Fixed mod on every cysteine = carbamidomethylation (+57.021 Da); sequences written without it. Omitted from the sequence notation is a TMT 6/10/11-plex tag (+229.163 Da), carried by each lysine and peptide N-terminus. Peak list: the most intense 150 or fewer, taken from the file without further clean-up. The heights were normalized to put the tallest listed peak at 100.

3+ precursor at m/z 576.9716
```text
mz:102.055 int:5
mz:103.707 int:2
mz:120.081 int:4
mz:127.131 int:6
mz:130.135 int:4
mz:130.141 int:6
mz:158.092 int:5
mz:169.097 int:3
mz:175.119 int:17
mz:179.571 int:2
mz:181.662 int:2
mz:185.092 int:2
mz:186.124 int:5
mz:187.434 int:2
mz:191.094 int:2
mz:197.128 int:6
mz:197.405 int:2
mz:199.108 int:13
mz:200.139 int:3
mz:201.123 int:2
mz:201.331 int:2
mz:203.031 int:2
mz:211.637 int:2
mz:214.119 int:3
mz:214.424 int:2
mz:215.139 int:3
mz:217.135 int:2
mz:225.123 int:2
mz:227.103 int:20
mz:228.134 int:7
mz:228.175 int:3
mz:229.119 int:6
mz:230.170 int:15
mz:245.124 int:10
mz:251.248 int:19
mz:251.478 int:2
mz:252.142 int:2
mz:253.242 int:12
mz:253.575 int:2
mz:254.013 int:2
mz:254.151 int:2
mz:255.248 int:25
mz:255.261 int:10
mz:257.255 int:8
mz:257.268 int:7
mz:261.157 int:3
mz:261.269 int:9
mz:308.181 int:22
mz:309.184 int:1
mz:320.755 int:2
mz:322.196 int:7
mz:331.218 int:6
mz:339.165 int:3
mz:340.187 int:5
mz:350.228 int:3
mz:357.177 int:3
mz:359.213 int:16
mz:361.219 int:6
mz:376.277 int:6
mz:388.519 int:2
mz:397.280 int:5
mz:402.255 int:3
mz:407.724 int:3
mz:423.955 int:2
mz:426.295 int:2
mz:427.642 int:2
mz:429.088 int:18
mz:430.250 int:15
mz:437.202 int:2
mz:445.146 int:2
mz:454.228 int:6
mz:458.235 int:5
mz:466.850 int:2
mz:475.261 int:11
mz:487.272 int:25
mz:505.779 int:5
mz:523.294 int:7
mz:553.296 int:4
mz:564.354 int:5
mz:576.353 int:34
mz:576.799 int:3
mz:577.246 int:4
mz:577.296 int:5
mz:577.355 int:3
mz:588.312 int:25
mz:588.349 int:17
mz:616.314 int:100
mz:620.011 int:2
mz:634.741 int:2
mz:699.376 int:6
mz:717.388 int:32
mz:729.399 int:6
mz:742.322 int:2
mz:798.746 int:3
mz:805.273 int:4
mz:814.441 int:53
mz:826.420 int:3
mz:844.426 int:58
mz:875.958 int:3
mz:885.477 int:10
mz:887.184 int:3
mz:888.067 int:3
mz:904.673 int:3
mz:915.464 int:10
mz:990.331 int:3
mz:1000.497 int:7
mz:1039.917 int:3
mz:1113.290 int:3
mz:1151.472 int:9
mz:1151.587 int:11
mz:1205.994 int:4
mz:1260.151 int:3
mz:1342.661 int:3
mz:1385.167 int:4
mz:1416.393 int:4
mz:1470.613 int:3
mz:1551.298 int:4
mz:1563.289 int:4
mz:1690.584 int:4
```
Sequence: EAGEIDAPEINVSR
Match probability: 99%
Close rivals: nothing close
Elemental formula: C70[13C]4H122N19[15N]O27 | Error: +2.1 ppm | Explained intensity: 58% | Cleavages seen: 12 of 13 | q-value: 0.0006 | Protein: Dihydropyrimidine dehydrogenase [NADP(+)] (A0A3Q2ED11) | Protein's organism: Cyprinodon variegatus | Neutral mass: 1727.893 Da
Peak assignments: Imm-E 102.055, tag reporter 127.131, tag reporter 130.135, tag reporter 130.141, y1-NH3 158.092, internal-AP 169.097, y1 175.119, internal-NV-CO 186.124, internal-PE-CO 199.108, internal-IN-CO 200.139, internal-ID-CO 201.123, internal-NV 214.119, internal-PE 227.103, internal-IN 228.134, internal-ID 229.119, cleaved tag 230.170, y2-NH3 245.124, a1 331.218, internal-EIN-H2O 339.165, internal-PEI 340.187, internal-EIN 357.177, b1 359.213, y3 361.219, a2 402.255, y7^2+ 407.724, b2 430.250, internal-PEIN 454.228, y4-NH3 458.235, y4 475.261, b3 487.272, internal-PEINV 553.296, y5 588.349, b4 616.314, y6-H2O 699.376, y6 717.388, b5 729.399, y7 814.441, b6-H2O 826.420, b6 844.426, y8 885.477, b7 915.464, y9 1000.497

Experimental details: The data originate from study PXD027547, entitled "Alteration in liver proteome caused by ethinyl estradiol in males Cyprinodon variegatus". Source species: Cyprinodon variegatus. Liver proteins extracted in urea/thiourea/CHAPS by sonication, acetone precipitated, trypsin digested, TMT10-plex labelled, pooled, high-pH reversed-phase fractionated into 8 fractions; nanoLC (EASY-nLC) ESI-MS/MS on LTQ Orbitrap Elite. Sample details: run type: fraction series; material: liver; sex: male; TMT mix: 5 ethinyl estradiol 100 ng/L pools and 5 solvent control (DMSO) pools; time: 7 days exposure. The proteins had been digested by trypsin. Spectrometer: LTQ Orbitrap Elite.